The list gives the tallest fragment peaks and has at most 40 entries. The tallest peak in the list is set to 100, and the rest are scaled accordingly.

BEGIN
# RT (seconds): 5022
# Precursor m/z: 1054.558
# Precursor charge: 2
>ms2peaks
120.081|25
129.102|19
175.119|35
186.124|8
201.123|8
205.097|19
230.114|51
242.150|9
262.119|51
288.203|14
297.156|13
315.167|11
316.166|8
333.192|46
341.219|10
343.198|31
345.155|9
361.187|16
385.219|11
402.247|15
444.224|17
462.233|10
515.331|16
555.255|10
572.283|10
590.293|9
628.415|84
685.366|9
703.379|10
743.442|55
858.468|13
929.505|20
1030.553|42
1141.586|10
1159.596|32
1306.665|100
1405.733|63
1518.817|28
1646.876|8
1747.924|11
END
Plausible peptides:
1. FGGVTQLVFETADDILNLR	0.99
Modified residues: none; Elemental formula: C95H150N24O30; Intensity explained: 93%; Cleavages seen: 17 of 18; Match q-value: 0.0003; Protein match: EF-hand domain-containing protein (TDE_2178, Q73KN9); Stretches of unproven order: F1-G2
Ions assigned:
immonium F 120.081
y1 175.119
internal VT 201.123
b2 205.097
internal TQ 230.114
internal QL 242.150
b3 262.119
y2 288.203
internal GGVT 315.167
a4 333.192
internal QLV 341.219
internal TQL 343.198
b4 361.187
y3-NH3 385.219
y3 402.247
b5-H2O 444.224
b5 462.233
y4 515.331
b6-H2O 572.283
b6 590.293
y5 628.415
b7-H2O 685.366
b7 703.379
y6 743.442
y7 858.468
y8 929.505
y9 1030.553
y10-H2O 1141.586
y10 1159.596
y11 1306.665
y12 1405.733
y13 1518.817
y14 1646.876
y15 1747.924

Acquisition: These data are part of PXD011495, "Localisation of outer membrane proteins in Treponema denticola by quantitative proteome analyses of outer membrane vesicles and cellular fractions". The sample was taken from Treponema denticola ATCC 35405. Sample conditions: strain: ATCC 35405. Cleavage enzyme: trypsin. Note that the data were acquired on Q Exactive with HCD fragmentation.